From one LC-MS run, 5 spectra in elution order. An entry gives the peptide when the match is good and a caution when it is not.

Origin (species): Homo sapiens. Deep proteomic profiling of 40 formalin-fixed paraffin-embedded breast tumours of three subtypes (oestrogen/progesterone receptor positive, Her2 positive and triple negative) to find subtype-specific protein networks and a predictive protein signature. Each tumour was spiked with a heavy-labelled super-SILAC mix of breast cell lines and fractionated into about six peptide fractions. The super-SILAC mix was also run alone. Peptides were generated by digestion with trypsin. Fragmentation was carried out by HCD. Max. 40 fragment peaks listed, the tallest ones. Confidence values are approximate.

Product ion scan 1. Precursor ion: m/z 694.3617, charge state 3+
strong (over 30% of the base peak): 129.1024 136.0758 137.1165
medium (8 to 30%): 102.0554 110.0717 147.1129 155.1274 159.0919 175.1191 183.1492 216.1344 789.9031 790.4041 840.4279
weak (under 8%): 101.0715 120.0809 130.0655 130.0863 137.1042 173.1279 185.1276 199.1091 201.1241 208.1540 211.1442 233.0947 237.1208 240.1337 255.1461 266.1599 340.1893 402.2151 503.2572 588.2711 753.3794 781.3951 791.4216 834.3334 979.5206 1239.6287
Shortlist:
- SKWTPLETQEKEEGYKK (prob. 0.90)
Cleavages seen: 6 of 16 | Stretches of unproven order: S1-K2, P5-E7, T8-K11, E12-K16
Interpreted peaks:
m/z 101.0715: Imm-Q
m/z 102.0554: Imm-E
m/z 129.1024: y1-H2O
m/z 130.0863: y1-NH3
m/z 136.0758: Imm-Y
m/z 147.1129: y1
m/z 159.0919: Imm-W
m/z 199.1091: b2-NH3
m/z 216.1344: b2
m/z 340.1893: int(PLE)
m/z 402.2151: b3
m/z 503.2572: b4
m/z 753.3794: y6
m/z 781.3951: y13-NH3++
m/z 789.9031: y13++
m/z 790.4041: y13++ M+1
m/z 840.4279: y14++
m/z 1239.6287: y10

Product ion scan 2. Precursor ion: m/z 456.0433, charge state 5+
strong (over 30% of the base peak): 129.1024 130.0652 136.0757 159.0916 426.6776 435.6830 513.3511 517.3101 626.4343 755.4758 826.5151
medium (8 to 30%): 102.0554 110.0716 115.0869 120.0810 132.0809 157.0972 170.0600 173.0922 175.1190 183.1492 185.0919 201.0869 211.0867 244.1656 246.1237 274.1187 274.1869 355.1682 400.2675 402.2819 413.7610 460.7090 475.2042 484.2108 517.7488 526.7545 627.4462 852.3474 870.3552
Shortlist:
- EGTKDSHDPLPSWAELLRPK (prob. 0.90)
Cleavages seen: 8 of 19 | Stretches of unproven order: E1-D8, L10-W13, P19-K20
Interpreted peaks:
m/z 102.0554: a1
m/z 110.0716: Imm-H
m/z 129.1024: y1-H2O
m/z 157.0972: int(PS-CO)
m/z 159.0916: Imm-W
m/z 173.0922: int(AE-CO)
m/z 185.0919: int(PS)
m/z 201.0869: int(AE)
m/z 244.1656: y2
m/z 246.1237: int(SW-CO)
m/z 274.1187: int(SW)
m/z 400.2675: y3
m/z 413.7610: y7++
m/z 426.6776: b8-H2O++
m/z 435.6830: b8++
m/z 475.2042: b9-H2O++
m/z 484.2108: b9++
m/z 513.3511: y4
m/z 626.4343: y5
m/z 755.4758: y6
m/z 826.5151: y7
m/z 852.3474: b8-H2O
m/z 870.3552: b8

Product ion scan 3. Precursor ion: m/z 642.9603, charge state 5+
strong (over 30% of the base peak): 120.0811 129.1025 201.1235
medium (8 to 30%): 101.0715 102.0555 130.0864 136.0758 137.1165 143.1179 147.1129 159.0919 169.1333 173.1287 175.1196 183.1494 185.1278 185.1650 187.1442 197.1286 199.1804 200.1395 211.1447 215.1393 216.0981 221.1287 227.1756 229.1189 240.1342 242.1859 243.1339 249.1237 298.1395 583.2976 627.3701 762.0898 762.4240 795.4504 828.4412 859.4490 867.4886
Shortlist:
- LKELESQVSGLEKEAIELREAVEQQKVK (prob. 0.60)
Interpreted peaks:
m/z 101.0715: Imm-Q
m/z 102.0555: Imm-E
m/z 129.1025: y1-H2O
m/z 130.0864: y1-NH3
m/z 147.1129: y1
m/z 242.1859: b2
m/z 762.0898: y20+++
m/z 762.4240: y20+++ M+1
m/z 828.4412: b7

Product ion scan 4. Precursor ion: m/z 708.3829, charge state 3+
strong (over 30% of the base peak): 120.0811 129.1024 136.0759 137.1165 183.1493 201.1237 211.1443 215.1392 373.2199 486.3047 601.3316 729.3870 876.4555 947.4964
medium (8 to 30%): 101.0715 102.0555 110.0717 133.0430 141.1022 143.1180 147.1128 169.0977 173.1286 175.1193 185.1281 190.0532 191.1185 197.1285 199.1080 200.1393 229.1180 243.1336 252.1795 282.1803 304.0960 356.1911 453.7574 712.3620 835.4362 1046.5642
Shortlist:
- EIPLAKDFYVAFQDLPTR (prob. 0.99)
Cleavages seen: 9 of 17 | Stretches of unproven order: E1-I2, P3-Y9, P16-T17
Interpreted peaks:
m/z 101.0715: Imm-Q
m/z 102.0555: a1
m/z 120.0811: Imm-F
m/z 136.0759: Imm-Y
m/z 175.1193: y1
m/z 183.1493: int(IP-CO)
m/z 185.1281: int(LA)
m/z 199.1080: int(PT)
m/z 200.1393: int(AK)
m/z 201.1237: int(DL-CO)
m/z 211.1443: int(IP)
m/z 215.1392: a2
m/z 229.1180: int(DL)
m/z 243.1336: b2
m/z 282.1803: int(PLA)
m/z 356.1911: y3-NH3
m/z 373.2199: y3
m/z 486.3047: y4
m/z 601.3316: y5
m/z 712.3620: y6-NH3
m/z 729.3870: y6
m/z 876.4555: y7
m/z 947.4964: y8
m/z 1046.5642: y9

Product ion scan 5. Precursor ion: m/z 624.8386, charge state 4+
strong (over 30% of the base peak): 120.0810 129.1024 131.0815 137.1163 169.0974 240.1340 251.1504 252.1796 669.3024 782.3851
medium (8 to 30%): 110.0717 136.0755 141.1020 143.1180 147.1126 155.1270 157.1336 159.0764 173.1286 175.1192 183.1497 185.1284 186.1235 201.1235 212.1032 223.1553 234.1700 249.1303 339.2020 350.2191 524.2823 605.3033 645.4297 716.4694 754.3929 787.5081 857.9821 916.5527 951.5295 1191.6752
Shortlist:
- HLVM[+15.9949]GDIPAAVNAFQEAASLLGKK (prob. 0.90)
Cleavages seen: 11 of 23 | Stretches of unproven order: H1-L2, G5-D6, P8-A13, F14-Q15, S19-K23
Interpreted peaks:
m/z 110.0717: Imm-H
m/z 120.0810: Imm-F
m/z 129.1024: y1-H2O
m/z 131.0815: int(AS-CO)
m/z 141.1020: int(PA-CO)
m/z 147.1126: y1
m/z 159.0764: int(AS)
m/z 169.0974: int(PA)
m/z 173.1286: int(SL-CO)
m/z 186.1235: int(GK)
m/z 201.1235: int(SL)
m/z 223.1553: a2
m/z 240.1340: int(PAA)
m/z 249.1303: b4++
m/z 251.1504: b2
m/z 339.2020: int(PAAV)
m/z 350.2191: b3
m/z 524.2823: int(PAAVNA)
m/z 605.3033: b6-CH4SO
m/z 645.4297: y6
m/z 669.3024: b6
m/z 716.4694: y7
m/z 754.3929: a7
m/z 782.3851: b7
m/z 787.5081: y8
m/z 857.9821: y17++
m/z 916.5527: y9
m/z 1191.6752: y11